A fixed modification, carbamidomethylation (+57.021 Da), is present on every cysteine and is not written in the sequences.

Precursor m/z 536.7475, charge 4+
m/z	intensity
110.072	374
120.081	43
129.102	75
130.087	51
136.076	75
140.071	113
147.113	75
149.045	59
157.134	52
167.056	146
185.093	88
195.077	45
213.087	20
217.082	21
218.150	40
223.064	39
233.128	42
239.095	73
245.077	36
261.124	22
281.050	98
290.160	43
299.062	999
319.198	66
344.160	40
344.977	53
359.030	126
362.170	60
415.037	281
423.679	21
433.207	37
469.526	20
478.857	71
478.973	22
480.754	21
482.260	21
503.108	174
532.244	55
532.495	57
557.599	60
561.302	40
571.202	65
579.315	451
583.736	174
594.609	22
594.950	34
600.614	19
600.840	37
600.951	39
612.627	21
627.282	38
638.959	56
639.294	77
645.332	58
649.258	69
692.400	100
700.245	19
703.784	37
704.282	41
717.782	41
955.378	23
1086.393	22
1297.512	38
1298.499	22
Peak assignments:
147.113	y1
218.150	y2
319.198	y3
482.260	y4
579.315	y5
290.160	y5++
692.400	y6
480.754	y8++
645.332	y11++
557.599	y14+++
600.614	y15+++
638.959	y16+++
129.102	y1-H2O
130.087	y1-NH3
561.302	y5-H2O
213.087	b2-NH3
571.202	b5-H2O
700.245	b6-H2O
583.736	b10-H2O++
1297.512	b11-H2O
1298.499	b11-NH3
649.258	b11-H2O++
717.782	b12-H2O++
532.244	parent-H2O++++
532.495	parent-NH3++++
344.160	internal PYT-H2O
362.170	internal PYT
433.207	internal PYTA
110.072	imm(H)
136.076	imm(Y)
600.951	y15+++ isotope
639.294	y16+++ isotope
Hits:
#1 QTDEDEHSIEMHLPYTAK - 99%
Theoretical neutral mass: 2142.9528 Da
Species: Homo sapiens
Order not fixed by the main ion series: Q1-T2, D5-H7, S8-E10, M11-H12

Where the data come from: This sample is of Homo sapiens origin. Fragmentation: HCD.